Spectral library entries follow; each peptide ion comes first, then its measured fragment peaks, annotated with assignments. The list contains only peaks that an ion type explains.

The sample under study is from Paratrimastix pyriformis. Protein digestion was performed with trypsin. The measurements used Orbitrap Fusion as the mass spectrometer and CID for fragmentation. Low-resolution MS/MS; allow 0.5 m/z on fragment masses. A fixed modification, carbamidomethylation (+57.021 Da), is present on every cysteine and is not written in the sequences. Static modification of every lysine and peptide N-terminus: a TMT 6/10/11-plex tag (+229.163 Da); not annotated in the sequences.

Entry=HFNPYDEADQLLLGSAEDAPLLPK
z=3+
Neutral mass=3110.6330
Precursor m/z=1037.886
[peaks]
398.89|7[y5^2] 473.24|91[y2] 474.18|19[y2 M+1] 586.37|9[y3] 780.74|36[b11^2]
796.49|100[y5] 797.53|27[y5 M+1] 867.58|22[y6] 868.54|5[y6 M+1] 893.47|30[b13^2]
922.15|25[b14^2] 982.58|14[y7] 983.69|9[y7 M+1] 992.20|31[b16-H2O^2] 1003.35|7[b6]
1065.42|10[b17^2] 1111.66|16[y8] 1123.47|51[b18^2] 1264.08|38[b21^2] 1269.66|12[y10]
1318.69|8[b9] 1446.65|6[b10] 1559.77|5[b11]
//
Est. probability: 0.99

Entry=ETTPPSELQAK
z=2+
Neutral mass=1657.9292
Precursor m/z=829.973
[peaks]
331.30|4[a1] 359.24|11[b1] 376.27|7[y1] 432.28|2[a2] 442.26|2[b2-H2O]
447.26|8[y2] 460.22|17[b2] 533.27|9[a3] 543.27|8[b3-H2O] 549.83|15[y8^2]
561.22|36[b3] 562.18|3[b3 M+1] 575.24|7[y3] 688.34|11[y4] 817.43|3[y5]
821.07|22[parent-H2O^2] 904.53|4[y6] 971.44|8[b7] 1001.51|9[y7] 1002.49|1[y7 M+1]
1080.63|2[y8-H2O] 1084.55|5[b8] 1098.77|100[y8] 1199.71|10[y9] 1200.70|1[y9 M+1]
1212.61|7[b9] 1282.71|1[y10-H2O] 1300.81|11[y10] 1301.79|3[y10 M+1]
//
Est. probability: 0.99